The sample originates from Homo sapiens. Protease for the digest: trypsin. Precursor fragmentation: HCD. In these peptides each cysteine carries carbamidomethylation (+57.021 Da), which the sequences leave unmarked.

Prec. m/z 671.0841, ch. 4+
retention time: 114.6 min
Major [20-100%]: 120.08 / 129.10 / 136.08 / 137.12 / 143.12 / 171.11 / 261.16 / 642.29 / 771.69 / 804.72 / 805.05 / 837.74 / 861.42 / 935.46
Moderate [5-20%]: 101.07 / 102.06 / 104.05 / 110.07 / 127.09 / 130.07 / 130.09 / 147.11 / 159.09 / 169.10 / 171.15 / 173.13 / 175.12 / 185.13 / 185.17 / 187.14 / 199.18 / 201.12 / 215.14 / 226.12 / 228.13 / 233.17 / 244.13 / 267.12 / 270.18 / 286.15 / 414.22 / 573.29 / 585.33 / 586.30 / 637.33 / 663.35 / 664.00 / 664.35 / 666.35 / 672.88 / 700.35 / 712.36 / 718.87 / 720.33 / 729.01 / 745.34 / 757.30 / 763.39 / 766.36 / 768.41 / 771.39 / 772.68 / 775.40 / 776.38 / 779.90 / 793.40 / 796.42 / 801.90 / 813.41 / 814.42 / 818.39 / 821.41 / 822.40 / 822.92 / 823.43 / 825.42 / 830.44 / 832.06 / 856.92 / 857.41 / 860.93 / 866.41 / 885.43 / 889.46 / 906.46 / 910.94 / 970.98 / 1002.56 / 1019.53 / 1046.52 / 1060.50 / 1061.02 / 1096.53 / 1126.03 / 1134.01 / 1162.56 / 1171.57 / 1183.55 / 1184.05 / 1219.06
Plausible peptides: {"VAVVQYSDRTRPEFYLN[Deamidated]SYMNK": "45%", "VAVVQ[Deamidated]YSDRTRPEFYLNSYMNK": "40%"}
These differ only in where the modification sits.
Taxon: Homo sapiens
Precursor neutral mass: 2680.307 Da
Identified fragments (top candidate):
101.07 → imm(Q)
102.06 → imm(E)
104.05 → imm(M)
120.08 → imm(F)
129.10 → y1-H2O
130.09 → y1-NH3
136.08 → imm(Y)
143.12 → a2
147.11 → y1
171.11 → b2
244.13 → y2-NH3
261.16 → y2
270.18 → b3
642.29 → y5
729.01 → y17^3
771.69 → y18^3
804.72 → y19^3
805.05 → y19^3 M+1
837.74 → y20^3
861.42 → y21^3
906.46 → b15^2